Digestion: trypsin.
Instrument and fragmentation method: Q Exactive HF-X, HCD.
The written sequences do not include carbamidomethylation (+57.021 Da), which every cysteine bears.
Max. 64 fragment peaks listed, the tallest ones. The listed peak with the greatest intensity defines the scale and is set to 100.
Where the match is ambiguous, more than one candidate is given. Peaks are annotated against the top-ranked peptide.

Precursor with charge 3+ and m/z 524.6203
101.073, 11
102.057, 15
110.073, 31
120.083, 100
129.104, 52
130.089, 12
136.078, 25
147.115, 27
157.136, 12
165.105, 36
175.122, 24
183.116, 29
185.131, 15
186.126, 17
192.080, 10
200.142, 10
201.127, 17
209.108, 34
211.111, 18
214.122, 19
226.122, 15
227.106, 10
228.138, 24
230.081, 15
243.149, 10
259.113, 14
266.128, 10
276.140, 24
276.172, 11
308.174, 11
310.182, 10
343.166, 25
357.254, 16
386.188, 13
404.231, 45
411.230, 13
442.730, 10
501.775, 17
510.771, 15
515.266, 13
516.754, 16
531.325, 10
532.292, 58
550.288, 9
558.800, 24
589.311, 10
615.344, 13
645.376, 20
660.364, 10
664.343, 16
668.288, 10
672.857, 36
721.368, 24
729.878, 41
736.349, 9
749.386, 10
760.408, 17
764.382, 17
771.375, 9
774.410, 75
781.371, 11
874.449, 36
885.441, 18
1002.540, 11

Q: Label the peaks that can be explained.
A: 101.073: imm Q; 175.122: y1; 200.142: a2; 211.111: b2-NH3; 228.138: b2; 276.172: y2; 343.166: b3; 404.231: y3; 501.775: y8++; 515.266: y4-NH3; 532.292: y4; 550.288: y9-NH3++; 558.800: y9++; 615.344: y10++; 645.376: y5; 664.343: y11-NH3++; 672.857: y11++; 721.368: y12-NH3++; 729.878: y12++; 760.408: y6; 874.449: y7; 1002.540: y8

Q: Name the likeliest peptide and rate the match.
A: LNDLNKNDLQQTR
ID confidence: probable